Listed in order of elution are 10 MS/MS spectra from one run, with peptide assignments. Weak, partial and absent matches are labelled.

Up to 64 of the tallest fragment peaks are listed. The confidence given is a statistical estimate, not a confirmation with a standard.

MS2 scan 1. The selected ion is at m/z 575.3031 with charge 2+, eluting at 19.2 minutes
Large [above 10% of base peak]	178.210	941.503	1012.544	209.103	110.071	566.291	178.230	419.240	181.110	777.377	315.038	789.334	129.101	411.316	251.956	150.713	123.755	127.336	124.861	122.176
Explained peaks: none made
Putative peptide: unassigned

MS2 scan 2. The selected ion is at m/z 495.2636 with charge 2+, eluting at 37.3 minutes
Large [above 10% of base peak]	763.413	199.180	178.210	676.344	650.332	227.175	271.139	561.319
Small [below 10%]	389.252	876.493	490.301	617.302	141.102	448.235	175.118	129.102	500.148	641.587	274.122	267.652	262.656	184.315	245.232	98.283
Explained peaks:
- 175.12: y1
- 448.24: y3
- 561.32: y4
- 676.34: y5
Putative peptide: AK(+114.04)DILC(+57.02)R
Estimated probability: 90%
Alternative assignments: -

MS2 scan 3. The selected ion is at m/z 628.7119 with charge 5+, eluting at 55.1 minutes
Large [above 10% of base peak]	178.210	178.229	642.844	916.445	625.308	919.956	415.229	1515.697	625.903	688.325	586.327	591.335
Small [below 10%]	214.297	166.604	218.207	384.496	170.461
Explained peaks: none made
Putative peptide: none found

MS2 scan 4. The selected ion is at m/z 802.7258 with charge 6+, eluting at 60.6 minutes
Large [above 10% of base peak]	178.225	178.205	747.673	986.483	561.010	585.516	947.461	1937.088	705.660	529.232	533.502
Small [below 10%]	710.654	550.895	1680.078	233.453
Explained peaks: none made
Putative peptide: unknown

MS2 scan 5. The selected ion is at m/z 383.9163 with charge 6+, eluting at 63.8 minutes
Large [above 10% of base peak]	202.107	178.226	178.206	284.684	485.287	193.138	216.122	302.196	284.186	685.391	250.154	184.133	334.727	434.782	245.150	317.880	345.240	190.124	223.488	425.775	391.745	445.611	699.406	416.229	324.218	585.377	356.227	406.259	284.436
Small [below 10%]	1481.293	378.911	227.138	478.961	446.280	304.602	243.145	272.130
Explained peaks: none made
Putative peptide: unknown

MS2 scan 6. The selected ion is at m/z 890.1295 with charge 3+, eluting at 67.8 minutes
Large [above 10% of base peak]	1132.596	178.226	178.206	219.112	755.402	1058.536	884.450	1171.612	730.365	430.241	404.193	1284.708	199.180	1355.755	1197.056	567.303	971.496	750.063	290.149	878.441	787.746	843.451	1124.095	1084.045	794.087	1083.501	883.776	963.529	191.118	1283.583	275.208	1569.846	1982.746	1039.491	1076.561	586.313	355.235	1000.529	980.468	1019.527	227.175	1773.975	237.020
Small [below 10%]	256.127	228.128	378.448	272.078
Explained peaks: none made
Putative peptide: unidentified

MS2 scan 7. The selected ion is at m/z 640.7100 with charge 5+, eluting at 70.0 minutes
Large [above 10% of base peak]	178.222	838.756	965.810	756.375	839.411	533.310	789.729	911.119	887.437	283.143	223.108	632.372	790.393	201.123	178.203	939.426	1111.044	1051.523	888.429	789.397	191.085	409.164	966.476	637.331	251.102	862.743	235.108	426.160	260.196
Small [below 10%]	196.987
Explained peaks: none made
Putative peptide: unassigned

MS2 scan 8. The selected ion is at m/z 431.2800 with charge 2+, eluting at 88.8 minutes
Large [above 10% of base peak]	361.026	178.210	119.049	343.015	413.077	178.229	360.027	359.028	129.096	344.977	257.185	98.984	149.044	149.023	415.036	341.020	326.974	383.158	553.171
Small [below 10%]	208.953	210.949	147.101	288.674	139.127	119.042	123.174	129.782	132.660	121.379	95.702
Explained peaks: none made
Putative peptide: unidentified

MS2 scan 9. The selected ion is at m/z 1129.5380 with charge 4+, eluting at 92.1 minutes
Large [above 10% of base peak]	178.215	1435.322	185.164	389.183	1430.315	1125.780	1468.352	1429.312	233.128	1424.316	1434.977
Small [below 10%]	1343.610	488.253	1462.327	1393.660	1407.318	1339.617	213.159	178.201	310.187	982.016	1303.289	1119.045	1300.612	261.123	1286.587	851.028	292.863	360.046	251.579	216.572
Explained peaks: none made
Putative peptide: no reliable match

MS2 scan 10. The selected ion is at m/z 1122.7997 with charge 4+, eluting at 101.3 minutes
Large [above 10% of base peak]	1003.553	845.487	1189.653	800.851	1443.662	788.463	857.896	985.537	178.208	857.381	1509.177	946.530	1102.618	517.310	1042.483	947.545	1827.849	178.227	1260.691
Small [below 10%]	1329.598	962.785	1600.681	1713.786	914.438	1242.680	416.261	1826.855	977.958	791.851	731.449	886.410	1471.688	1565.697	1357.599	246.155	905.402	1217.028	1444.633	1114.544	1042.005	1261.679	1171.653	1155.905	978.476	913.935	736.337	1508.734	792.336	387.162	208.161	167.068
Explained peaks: none made
Putative peptide: unassigned

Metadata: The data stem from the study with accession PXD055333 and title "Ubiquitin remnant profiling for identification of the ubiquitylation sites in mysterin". Species: Homo sapiens. Sample details: strain: HEK293T; material: cells; genotype: mysterin RING finger mutant (H4014N) overexpression; extract: K-ε-GG ubiquitin remnant peptide enrichment. The protein sample was treated with trypsin for digestion. Measured on Orbitrap Fusion Lumos (HCD).